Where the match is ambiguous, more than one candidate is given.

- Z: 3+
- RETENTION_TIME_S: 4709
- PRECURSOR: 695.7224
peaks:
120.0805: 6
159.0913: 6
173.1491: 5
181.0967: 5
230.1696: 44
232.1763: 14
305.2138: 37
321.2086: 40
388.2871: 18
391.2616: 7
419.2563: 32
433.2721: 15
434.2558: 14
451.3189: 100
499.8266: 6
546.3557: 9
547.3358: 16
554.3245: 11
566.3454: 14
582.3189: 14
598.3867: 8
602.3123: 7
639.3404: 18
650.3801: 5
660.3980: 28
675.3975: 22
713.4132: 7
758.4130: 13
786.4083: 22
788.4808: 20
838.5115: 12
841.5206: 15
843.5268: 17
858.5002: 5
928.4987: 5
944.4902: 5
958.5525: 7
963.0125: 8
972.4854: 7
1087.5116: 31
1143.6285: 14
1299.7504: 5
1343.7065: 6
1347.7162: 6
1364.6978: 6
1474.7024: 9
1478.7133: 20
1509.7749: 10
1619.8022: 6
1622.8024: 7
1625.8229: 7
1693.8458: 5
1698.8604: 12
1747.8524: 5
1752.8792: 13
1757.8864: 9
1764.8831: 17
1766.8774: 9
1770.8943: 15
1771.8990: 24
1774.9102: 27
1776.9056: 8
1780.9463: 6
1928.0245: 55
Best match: [TMTpro]-NYGFWDK[TMTpro]DK[TMTpro] (prob. 99%)
Mods: a TMTpro tag on the N-terminus, a TMTpro tag on K7 and a TMTpro tag on K9
Theoretical neutral mass: 2084.1513 Da
Error: -2.8 ppm
Share of listed intensity explained: 35%
Backbone bonds with an ion: 8 of 8
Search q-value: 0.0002
Source protein: Hyaluronan and proteoglycan link protein 1 (Hapln1, Q9QUP5)
Labelled peaks: 451.32 -> y(1) | 566.35 -> y(2) | 499.83 -> y(3)++ | 1299.75 -> y(5) | 650.38 -> y(5)++ | 419.26 -> b(1) | 582.32 -> b(2) | 639.34 -> b(3) | 786.41 -> b(4) | 972.49 -> b(5) | 1087.51 -> b(6) | 391.26 -> a(1) | 554.32 -> a(2) | 758.41 -> a(4) | 944.49 -> a(5) | 120.08 -> F immonium | 159.09 -> W immonium | 305.21 -> cleaved tag

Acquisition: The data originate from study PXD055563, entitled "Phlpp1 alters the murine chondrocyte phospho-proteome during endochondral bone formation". Material from Mus musculus was analysed. Sample conditions: material: chondrocytes; extract: total protein (unenriched); fraction: 03. enzyme=trypsin. Tandem mass spectra were obtained on Orbitrap Fusion Lumos.